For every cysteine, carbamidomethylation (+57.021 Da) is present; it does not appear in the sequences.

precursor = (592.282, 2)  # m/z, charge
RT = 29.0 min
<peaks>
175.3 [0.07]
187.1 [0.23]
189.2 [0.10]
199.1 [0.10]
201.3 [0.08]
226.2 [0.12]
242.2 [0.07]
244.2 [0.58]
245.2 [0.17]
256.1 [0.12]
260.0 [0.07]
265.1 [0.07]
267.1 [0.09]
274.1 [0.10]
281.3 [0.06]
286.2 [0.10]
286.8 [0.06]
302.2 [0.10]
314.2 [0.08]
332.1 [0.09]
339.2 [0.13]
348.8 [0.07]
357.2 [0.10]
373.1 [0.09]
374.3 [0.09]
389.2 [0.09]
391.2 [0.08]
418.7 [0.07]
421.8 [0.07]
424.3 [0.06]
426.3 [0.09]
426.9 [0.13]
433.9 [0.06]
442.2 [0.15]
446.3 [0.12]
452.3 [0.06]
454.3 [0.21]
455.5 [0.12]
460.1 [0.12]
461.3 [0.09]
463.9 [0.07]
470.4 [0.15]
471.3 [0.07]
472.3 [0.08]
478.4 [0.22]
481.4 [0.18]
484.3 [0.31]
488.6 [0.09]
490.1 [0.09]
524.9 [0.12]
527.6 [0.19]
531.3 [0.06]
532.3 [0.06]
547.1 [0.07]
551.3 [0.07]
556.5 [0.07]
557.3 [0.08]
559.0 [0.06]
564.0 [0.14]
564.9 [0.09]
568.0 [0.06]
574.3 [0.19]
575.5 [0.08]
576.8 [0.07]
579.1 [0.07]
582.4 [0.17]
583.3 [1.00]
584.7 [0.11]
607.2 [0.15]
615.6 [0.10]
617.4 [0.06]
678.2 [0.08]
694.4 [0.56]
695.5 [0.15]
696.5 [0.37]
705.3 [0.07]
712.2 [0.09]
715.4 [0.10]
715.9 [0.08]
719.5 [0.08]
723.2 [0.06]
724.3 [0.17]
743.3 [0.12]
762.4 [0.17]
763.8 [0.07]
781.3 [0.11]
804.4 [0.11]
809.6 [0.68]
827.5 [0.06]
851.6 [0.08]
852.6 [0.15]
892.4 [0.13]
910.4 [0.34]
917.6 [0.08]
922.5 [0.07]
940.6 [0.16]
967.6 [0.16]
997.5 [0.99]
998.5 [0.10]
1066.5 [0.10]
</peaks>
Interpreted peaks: y1 (175.3); b2 (187.1); b3-H2O (256.1); b3 or y2 (274.1); b4-H2O (357.2); b5-H2O (472.3); y4 (478.4); p-H2O++ (583.3); y5 (607.2); y6 (694.4); y6 13C (695.5); y7 (809.6); b9-H2O (892.4); y8 (910.4); y9 (997.5); y9 13C (998.5); y10-H2O (1066.5)
Putative peptide: VSSTDSEGFVR [99%]
Theoretical neutral mass: 1182.5517 Da | Bonds covered: 7 of 10 | Organism: Mus musculus

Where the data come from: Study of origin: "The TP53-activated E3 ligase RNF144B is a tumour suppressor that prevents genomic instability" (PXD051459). Sampled organism(s): Mus musculus. Sample details: material: oncogene-expressing (E1A, HRas G12V) mouse embryonic fibroblasts; genotype: Rnf144b knockdown (shRNA); medium: DMEM with 10% FBS. Cleavage enzyme: trypsin. Fragmentation by HCD; spectra measured on Orbitrap Eclipse. Fragment m/z values are accurate only to about 0.5.